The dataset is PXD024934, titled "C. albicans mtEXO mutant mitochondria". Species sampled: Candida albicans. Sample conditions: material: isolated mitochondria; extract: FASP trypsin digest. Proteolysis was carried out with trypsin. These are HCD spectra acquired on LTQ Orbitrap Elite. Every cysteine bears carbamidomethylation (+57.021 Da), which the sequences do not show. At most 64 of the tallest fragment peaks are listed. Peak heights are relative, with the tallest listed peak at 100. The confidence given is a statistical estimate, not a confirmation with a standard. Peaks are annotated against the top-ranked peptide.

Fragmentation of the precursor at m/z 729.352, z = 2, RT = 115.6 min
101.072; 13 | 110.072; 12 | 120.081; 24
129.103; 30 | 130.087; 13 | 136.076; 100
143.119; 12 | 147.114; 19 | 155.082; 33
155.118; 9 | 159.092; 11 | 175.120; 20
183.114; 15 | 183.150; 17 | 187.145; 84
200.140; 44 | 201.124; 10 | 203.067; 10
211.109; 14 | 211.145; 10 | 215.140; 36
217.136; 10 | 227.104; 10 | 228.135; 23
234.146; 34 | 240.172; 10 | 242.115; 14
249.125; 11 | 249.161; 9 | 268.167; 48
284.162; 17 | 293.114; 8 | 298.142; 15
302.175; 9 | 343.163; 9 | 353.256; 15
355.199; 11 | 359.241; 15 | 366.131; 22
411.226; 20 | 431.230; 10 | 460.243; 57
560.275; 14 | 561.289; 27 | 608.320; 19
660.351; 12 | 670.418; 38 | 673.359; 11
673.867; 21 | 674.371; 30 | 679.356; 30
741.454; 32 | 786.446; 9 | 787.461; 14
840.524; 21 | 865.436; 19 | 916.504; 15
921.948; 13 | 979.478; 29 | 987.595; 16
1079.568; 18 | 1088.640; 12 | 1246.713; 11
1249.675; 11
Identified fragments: 101.072 is immonium Q | 120.081 is immonium F | 136.076 is immonium Y | 159.092 is immonium W | 175.120 is y1 | 203.067 is b2 | 366.131 is b3 | 608.320 is y5 | 679.356 is y6 | 865.436 is y7 | 979.478 is y8
Interpretation: SDYLNWAAQSFR
Posterior probability: 99%
Elemental formula: C66H92N18O20; Calculated mass: 1456.6735 Da; Bond coverage: 7 of 11; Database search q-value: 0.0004; Species: Candida albicans